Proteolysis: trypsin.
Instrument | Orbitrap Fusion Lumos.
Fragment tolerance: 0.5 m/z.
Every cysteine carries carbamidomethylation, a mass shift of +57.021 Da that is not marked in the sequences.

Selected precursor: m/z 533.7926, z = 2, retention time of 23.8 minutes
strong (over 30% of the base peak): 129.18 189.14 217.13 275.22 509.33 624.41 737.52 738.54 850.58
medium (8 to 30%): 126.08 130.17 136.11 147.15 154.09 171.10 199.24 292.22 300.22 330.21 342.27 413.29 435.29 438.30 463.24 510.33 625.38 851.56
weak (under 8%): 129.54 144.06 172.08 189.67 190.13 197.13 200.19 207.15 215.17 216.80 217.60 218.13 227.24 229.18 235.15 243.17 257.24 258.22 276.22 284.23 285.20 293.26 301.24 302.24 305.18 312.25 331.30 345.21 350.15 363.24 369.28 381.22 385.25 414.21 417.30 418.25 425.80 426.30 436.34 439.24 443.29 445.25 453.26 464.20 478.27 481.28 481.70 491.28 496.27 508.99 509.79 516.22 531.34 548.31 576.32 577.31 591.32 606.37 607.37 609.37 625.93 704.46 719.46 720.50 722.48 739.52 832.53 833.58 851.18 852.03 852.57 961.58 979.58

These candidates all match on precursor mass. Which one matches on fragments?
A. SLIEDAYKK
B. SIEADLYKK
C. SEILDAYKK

Answer: C
b and y ions matched in the spectrum: 8 for A, 9 for B and 14 for C.

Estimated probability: 99%
Fragment annotation:
| m/z | ion |
|---|---|
| 129.18 | y1-H2O |
| 136.11 | imm(Y) |
| 147.15 | y1 |
| 189.14 | a2 |
| 199.24 | b2-H2O |
| 217.13 | b2 |
| 257.24 | y2-H2O |
| 275.22 | y2 |
| 312.25 | b3-H2O |
| 330.21 | b3 |
| 369.28 | y6^2 |
| 425.80 | y7^2 |
| 438.30 | y3 |
| 439.24 | y3+i |
| 443.29 | b4 |
| 509.33 | y4 |
| 606.37 | y5-H2O |
| 607.37 | y5-NH3 |
| 624.41 | y5 |
| 625.38 | y5+i |
| 719.46 | y6-H2O |
| 737.52 | y6 |
| 738.54 | y6+i |
| 832.53 | y7-H2O |
| 850.58 | y7 |
| 961.58 | y8-H2O |
| 979.58 | y8 |